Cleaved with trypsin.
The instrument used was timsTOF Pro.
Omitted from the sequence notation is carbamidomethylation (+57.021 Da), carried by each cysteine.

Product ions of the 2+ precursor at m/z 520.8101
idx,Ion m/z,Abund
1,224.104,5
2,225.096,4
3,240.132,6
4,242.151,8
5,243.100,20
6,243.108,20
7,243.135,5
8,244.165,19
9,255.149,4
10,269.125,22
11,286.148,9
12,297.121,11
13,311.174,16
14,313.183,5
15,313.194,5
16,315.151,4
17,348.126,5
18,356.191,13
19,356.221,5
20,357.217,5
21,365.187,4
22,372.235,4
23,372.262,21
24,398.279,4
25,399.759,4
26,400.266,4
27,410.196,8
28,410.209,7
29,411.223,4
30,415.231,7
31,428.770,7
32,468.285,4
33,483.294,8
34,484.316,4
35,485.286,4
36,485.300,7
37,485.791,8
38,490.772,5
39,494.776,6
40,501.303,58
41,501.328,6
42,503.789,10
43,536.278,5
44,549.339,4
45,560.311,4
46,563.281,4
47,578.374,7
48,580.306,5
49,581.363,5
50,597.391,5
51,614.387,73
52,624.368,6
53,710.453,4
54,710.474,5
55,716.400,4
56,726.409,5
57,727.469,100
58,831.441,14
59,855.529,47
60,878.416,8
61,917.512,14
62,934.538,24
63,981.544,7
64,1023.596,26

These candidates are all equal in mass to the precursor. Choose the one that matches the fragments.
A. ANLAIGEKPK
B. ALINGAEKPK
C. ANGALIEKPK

C; ANGALIEKPK. Tally of matched b and y ions: 6 for A, 4 for B and 9 for C.

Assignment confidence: very high
Peaks accounted for: 727.469 y6+ | 614.387 y5+ | 501.303 y4+ | 855.529 y8+ | 372.262 y3+ | 243.108 b3+ | 244.165 y2+ | 356.191 internal-NGAL | 297.121 b4-NH3+ | 483.294 y4-H2O+ | 242.151 internal-GAL | 410.209 b5-NH3+ | 243.135 internal-IE | 399.759 y7++ | 710.453 y6-NH3+ | 484.316 internal-LIEK | 485.286 y9++ | 468.285 internal-IEKP | 225.096 b3-H2O+